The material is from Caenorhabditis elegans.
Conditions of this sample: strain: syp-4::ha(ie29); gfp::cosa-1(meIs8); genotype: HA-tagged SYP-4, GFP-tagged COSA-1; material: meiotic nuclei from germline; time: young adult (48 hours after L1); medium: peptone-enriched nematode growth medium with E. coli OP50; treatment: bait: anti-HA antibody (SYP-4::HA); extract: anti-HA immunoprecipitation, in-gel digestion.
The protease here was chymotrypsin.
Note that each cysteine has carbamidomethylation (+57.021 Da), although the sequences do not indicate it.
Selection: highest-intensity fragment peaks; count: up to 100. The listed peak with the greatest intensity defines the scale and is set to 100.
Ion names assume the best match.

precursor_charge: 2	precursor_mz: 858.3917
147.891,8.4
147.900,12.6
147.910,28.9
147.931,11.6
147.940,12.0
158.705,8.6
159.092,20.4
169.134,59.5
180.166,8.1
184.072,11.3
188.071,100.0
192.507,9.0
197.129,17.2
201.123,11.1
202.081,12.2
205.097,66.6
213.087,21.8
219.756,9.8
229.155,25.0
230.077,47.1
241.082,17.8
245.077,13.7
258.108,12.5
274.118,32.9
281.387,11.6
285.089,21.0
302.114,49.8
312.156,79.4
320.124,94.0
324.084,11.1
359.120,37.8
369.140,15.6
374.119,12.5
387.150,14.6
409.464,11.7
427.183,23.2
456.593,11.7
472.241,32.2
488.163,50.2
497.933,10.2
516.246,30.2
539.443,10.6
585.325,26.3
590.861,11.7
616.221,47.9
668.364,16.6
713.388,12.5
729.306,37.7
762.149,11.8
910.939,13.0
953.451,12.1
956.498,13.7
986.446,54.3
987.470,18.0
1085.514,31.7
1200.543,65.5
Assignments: 205.097 -> y1+, 320.124 -> y2+, 516.246 -> y4+, 230.077 -> b2+, 359.120 -> b3+, 488.163 -> b4+, 616.221 -> b5+, 729.306 -> b6+, 986.446 -> b8+, 1085.514 -> b9+, 1200.543 -> b10+, 302.114 -> y2-H2O+, 202.081 -> a2+, 169.134 -> internal-PV-CO, 197.129 -> internal-PV, 213.087 -> internal-DP, 245.077 -> internal-DE, 258.108 -> internal-EQ, 312.156 -> internal-VDP, 369.140 -> internal-EEQ-H2O, 374.119 -> internal-DEE, 387.150 -> internal-EEQ, 427.183 -> internal-DPVD, 472.241 -> internal-KEVD, 159.092 -> imm(W)
Plausible peptides:
1. NDEEQLKEVDPVDW	secure, 99%
Modifications: none
Molecular formula: C74H110N18O29
Calculated mass: 1714.7686 Da
Precursor error: +0.1 ppm
Explained intensity: 64%
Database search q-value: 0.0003
Organism: Caenorhabditis elegans